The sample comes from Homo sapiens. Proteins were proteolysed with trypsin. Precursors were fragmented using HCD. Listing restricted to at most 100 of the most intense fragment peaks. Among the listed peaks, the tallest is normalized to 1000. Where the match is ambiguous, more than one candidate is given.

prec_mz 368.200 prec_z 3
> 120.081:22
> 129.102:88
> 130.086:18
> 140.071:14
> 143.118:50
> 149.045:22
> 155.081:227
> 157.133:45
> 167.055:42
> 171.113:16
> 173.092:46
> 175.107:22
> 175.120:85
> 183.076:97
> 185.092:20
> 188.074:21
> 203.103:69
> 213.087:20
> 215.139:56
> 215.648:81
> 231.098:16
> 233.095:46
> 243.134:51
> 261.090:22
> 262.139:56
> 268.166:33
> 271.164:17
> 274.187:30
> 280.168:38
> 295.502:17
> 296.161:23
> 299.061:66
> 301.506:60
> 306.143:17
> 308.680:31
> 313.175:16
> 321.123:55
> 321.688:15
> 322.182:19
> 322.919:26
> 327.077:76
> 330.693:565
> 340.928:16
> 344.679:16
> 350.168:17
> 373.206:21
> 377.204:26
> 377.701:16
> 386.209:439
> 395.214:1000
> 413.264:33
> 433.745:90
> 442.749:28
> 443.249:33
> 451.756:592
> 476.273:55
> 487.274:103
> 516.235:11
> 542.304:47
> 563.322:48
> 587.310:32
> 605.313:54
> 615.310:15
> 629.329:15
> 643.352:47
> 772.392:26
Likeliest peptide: EALETERVR
Confidence in the match: 0.99
PTMs: none
Theoretical neutral mass: 1101.5778 Da
Share of listed intensity explained: 70%
Cleavages seen: 8 of 8
From protein: Tyrosine--tRNA ligase, mitochondrial (YARS2, Q9Y2Z4)
Protein positions: 130-138
Measured neutral mass: 1101.578 Da
Peak annotations: 173.09 [a2]; 175.12 [y1]; 183.08 [b2-18]; 203.10 [internal-ET-28]; 213.09 [internal-ET-18]; 215.14 [internal-LE-28]; 215.65 [y3(2+)]; 231.10 [internal-ET]; 243.13 [internal-LE]; 271.16 [y4-18(2+)]; 274.19 [y2]; 280.17 [y4(2+)]; 296.16 [b3-18]; 301.51 [y7(3+)]; 321.69 [y5-18(2+)]; 322.18 [y5-17(2+)]; 330.69 [y5(2+)]; 386.21 [y6-18(2+)]; 395.21 [y6(2+)]; 413.26 [y3-17]; 442.75 [y7-18(2+)]; 451.76 [y7(2+)]; 487.27 [y8(2+)]; 542.30 [y4-17]; 643.35 [y5-17]; 772.39 [y6-17]